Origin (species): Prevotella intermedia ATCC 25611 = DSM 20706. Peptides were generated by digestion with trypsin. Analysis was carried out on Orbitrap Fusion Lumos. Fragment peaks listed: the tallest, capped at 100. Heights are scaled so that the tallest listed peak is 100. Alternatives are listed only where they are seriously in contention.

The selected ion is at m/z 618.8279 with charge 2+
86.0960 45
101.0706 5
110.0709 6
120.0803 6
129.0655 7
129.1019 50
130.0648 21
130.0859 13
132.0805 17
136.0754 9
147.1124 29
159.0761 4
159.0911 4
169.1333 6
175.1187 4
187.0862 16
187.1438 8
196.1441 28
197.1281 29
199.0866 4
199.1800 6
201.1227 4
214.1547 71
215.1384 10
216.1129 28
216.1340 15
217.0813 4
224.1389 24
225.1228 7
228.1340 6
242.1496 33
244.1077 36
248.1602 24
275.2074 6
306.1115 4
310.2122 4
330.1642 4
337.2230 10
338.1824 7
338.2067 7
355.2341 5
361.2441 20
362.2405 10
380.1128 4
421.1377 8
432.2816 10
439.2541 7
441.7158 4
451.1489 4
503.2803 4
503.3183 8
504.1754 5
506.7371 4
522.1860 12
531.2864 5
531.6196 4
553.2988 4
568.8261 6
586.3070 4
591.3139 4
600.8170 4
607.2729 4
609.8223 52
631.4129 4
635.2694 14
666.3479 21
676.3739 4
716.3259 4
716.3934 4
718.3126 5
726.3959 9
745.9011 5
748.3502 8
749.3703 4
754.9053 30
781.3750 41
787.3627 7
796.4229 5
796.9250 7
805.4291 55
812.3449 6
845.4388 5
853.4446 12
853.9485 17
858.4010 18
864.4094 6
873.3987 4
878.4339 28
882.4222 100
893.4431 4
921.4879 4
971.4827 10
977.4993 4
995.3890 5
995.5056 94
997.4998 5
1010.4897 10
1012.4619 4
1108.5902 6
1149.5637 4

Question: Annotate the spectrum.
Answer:
- 147.1124: y1
- 248.1602: y2
- 361.2441: y3
- 432.2816: y4
- 503.3183: y5
- 666.3479: y6
- 781.3750: y7
- 882.4222: y8
- 441.7158: y8++
- 995.5056: y9
- 1108.5902: y10
- 242.1496: b2
- 355.2341: b3
- 129.1019: y1-H2O
- 130.0859: y1-NH3
- 864.4094: y8-H2O
- 977.4993: y9-H2O
- 224.1389: b2-H2O
- 225.1228: b2-NH3
- 337.2230: b3-H2O
- 338.2067: b3-NH3
- 439.2541: b4-NH3
- 553.2988: b5-H2O
- 716.3259: b6-H2O
- 787.3627: b7-H2O
- 858.4010: b8-H2O
- 971.4827: b9-H2O
- 101.0706: a1
- 214.1547: a2
- 609.8223: prec-H2O++
- 187.1438: internal IT-CO
- 197.1281: internal IT-H2O
- 215.1384: internal IT
- 217.0813: internal TD
- 306.1115: internal M(+31.99)AA
- 330.1642: internal ITD
- 380.1128: internal TDM(+31.99)
- 421.1377: internal DM(+31.99)AA
- 451.1489: internal TDM(+31.99)A
- 86.0960: imm(L/I)

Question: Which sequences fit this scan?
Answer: QIITDM(+31.99)AALTK
Probability: 90%

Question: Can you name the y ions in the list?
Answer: y1, y2, y3, y4, y5, y6, y7, y8, y9 and y10.

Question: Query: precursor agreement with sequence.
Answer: That is an error of -1.5 ppm, since the calculated m/z is 618.8288.